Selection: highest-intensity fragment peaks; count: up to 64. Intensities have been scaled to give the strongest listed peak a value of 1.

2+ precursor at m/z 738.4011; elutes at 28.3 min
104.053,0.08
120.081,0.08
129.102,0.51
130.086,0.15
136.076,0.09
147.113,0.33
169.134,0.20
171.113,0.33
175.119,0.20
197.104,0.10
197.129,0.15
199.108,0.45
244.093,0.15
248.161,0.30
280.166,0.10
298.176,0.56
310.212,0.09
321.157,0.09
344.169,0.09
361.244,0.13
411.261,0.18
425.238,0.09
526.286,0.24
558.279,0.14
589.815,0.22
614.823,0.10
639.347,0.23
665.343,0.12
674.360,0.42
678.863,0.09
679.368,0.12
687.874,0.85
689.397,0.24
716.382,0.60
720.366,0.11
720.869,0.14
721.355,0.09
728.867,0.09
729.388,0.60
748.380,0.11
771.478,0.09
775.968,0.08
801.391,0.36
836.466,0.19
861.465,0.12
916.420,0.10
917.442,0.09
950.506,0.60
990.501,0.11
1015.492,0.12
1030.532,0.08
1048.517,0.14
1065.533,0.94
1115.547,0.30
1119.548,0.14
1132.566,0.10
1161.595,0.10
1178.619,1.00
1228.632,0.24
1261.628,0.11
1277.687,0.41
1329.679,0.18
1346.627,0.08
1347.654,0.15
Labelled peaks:
* 147.113 = y1 +K
* 248.161 = y2 +T
* 361.244 = y3 +L
* 689.397 = y6 +GRD
* 836.466 = y7 +F
* 950.506 = y8 +N
* 1065.533 = y9 +D
* 1178.619 = y10 +L
* 589.815 = y10(2+)
* 1277.687 = y11 +V
* 639.347 = y11(2+)
* 687.874 = y12(2+) +P
* 199.108 = b2 +TP
* 298.176 = b3 +V
* 411.261 = b4 +L
* 526.286 = b5 +D
* 1115.547 = b10
* 558.279 = b10(2+)
* 1228.632 = b11 +L
* 614.823 = b11(2+)
* 1329.679 = b12 +T
* 665.343 = b12(2+)
* 129.102 = y1-H2O
* 130.086 = y1-NH3
* 1048.517 = y9-NH3
* 1161.595 = y10-NH3
* 678.863 = y12-H2O(2+)
* 280.166 = b3-H2O
* 171.113 = a2
* 729.388 = prec-H2O(2+)
* 169.134 = internal PV-CO
* 197.129 = internal PV
* 310.212 = internal PVL
* 425.238 = internal PVLD
* 120.081 = F immonium
* 679.368 = y12-H2O(2+) isotope
Peptide call: TPVLDNFGRDLTK - confident
Elemental formula: C65H106N18O21 | Cleavages seen: 10 of 12 | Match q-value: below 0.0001 | Source protein: ATPase AAA-2 domain protein (Celly_2413, F0RHG4) | Protein positions: 192-204 | Protein's organism: Cellulophaga lytica | Precursor neutral mass: 1474.788 Da | Order not shown by the fragments: G8-D10

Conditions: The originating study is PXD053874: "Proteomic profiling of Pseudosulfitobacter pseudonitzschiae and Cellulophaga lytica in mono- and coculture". Species in the dataset: Cellulophaga lytica and Pseudosulfitobacter pseudonitzschiae. Proteolysis was carried out with trypsin. Spectra were acquired by HCD fragmentation; the instrument was Orbitrap Exploris 480.